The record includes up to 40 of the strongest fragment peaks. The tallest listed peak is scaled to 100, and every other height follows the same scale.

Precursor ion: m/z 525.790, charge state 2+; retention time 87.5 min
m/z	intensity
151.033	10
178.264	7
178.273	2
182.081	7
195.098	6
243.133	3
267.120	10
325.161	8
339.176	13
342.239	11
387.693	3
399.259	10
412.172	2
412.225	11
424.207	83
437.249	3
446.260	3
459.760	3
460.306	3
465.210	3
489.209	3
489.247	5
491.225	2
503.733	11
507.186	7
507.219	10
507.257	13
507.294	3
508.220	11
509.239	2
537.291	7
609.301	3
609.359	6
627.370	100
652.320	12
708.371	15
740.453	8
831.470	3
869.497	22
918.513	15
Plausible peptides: {"ATIIDILEY": 0.98}
PTMs: none | Formula: C49H79N9O16 | Calculated mass: 1049.5645 Da | Matched intensity: 56% | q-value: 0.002 | Precursor neutral mass: 1049.565 Da
Peak assignments:
151.033	10	?
178.264	7	?
178.273	2	?
182.081	7	y(1)
195.098	6	?
243.133	3	int(LE)
267.120	10	?
325.161	8	?
339.176	13	?
342.239	11	?
387.693	3	?
399.259	10	b(4)
412.172	2	?
412.225	11	?
424.207	83	y(3)
437.249	3	?
446.260	3	?
459.760	3	?
460.306	3	?
465.210	3	?
489.209	3	?
489.247	5	?
491.225	2	?
503.733	11	?
507.186	7	?
507.219	10	?
507.257	13	?
507.294	3	?
508.220	11	?
509.239	2	?
537.291	7	y(4)
609.301	3	?
609.359	6	b(6)-H2O
627.370	100	b(6)
652.320	12	y(5)
708.371	15	?
740.453	8	b(7)
831.470	3	?
869.497	22	b(8)
918.513	15	?

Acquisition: Origin (species): Homo sapiens. Measurement was carried out with no protease digestion. The fragmentation method was CID.